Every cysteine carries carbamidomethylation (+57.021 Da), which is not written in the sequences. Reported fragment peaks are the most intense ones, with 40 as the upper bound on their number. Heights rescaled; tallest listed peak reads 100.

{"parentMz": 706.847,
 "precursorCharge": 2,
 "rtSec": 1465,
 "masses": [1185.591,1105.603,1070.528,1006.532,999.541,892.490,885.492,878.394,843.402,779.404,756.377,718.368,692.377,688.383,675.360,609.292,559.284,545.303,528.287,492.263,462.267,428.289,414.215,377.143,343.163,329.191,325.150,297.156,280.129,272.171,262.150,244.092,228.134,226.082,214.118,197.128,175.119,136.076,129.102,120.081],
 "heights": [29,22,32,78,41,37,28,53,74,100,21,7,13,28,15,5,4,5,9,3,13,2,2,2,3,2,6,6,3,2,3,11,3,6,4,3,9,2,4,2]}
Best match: ENVNISFM[Oxidation]TVSR
Estimated probability: 99%
Modified residues: oxidation on M8
Monoisotopic mass: 1411.6766 Da
Matched intensity: 63%
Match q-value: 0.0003
Protein: phosphoglycerate dehydrogenase (A6XGS4)
Observed mass: 1411.679 Da
Stretches of unproven order: E1-N2, N4-I5, F7-M8, T9-V10
Peak assignments: 120.08: immonium F; 175.12: y1; 226.08: b2-H2O; 244.09: b2; 262.15: y2; 325.15: b3-H2O; 343.16: b3; 462.27: y4; 545.30: y5-CH4SO; 692.38: y6-CH4SO; 756.38: y6; 779.40: y7-CH4SO; 843.40: y7; 892.49: y8-CH4SO; 1006.53: y9-CH4SO; 1070.53: y9; 1105.60: y10-CH4SO

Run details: The biological source of the sample is Polytomella sp. SAG 198.80. Conditions of this sample: strain: SAG 198.80; material: cells; medium: HBP medium with butyrate (1 gC/L); time: exponential growth phase. Proteolysis was carried out with trypsin. Acquisition instrument: Q Exactive HF.